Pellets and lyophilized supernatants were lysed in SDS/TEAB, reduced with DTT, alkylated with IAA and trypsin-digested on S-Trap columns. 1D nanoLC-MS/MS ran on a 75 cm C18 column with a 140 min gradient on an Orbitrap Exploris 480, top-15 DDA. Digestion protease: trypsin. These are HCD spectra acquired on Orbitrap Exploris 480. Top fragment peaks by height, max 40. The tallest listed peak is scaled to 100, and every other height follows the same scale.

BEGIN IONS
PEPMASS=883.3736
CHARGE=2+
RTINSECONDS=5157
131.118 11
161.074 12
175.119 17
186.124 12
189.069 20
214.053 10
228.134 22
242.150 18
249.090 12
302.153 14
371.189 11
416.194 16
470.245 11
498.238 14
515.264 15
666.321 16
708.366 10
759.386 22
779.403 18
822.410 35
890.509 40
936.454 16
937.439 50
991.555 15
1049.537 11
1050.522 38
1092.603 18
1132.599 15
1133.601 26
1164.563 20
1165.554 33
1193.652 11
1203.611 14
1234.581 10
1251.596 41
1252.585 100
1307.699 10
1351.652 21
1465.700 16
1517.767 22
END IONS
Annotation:
175.119	y1 +R
708.366	y6
779.403	y7 +A
1050.522	y10 +GDV
1164.563	y11 +N
Match: C[+39.9949]DVDENGDVAAEYGIR (very low)
Observed mass: 1764.733 Da